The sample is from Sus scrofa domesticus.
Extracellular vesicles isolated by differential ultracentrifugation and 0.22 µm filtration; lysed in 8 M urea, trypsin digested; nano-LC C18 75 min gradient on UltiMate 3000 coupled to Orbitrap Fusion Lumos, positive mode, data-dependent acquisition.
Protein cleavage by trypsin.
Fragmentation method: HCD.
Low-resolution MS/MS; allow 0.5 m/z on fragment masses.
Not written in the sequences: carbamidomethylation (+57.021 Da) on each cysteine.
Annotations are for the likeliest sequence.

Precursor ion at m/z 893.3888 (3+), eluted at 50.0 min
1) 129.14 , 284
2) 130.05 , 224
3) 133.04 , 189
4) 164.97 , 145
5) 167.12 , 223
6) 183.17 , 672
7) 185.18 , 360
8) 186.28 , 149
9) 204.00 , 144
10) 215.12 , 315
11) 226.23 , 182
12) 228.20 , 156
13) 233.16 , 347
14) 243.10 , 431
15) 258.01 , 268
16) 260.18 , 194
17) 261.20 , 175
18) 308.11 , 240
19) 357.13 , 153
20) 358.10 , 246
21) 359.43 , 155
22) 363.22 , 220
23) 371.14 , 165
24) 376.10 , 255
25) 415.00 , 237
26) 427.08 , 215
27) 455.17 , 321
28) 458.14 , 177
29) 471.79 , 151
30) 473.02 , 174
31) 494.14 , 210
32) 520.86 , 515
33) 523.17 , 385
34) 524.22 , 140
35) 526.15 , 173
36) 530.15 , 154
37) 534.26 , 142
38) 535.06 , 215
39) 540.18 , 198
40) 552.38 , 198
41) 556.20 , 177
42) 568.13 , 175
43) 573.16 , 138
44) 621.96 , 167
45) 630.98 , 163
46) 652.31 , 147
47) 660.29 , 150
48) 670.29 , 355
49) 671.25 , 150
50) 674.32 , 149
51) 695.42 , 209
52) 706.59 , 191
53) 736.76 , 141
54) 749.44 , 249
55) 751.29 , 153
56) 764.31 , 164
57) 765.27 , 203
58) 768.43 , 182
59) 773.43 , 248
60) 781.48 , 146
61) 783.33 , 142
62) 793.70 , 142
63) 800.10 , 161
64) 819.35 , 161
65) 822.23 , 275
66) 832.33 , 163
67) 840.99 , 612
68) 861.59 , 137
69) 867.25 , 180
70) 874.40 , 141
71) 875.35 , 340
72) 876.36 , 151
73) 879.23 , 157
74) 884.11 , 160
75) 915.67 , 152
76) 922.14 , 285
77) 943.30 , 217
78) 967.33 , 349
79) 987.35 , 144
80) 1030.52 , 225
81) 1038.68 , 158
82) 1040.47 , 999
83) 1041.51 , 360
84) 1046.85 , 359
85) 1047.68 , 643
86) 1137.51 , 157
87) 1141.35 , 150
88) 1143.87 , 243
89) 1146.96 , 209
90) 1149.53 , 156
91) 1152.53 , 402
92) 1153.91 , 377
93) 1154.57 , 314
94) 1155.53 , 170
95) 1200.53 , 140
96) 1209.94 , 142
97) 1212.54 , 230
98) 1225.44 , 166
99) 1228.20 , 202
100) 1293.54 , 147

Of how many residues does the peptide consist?
It contains 23 residues.

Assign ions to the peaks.
y3 363.22 | y4 523.17 | y5 670.29 | y6 783.33 | y7 943.30 | y8 1040.47 | y8^2 520.86 | y9 1154.57 | y10 1225.44 | y17^2 967.33 | y18^2 1046.85 | b3 376.10 | y1-H2O 129.14 | y5-H2O 652.31 | y9-NH3 1137.51 | b2-H2O 243.10 | b3-H2O 358.10 | b4-H2O 455.17 | a2 233.16 | y4 13C 524.22 | y5 13C 671.25 | y8 13C 1041.51 | y9 13C 1155.53

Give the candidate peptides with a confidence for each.
EMDPICGTNGKSYANPCIFCSEK
Confidence: confident

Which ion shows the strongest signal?
You are looking at y8 at m/z 1040.47, which corresponds to the last 8 residues (PCIFCSEK), charge 1+.

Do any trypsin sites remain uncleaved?
The enzyme failed to cut after K11, giving a count of 1.

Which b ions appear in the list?
b3.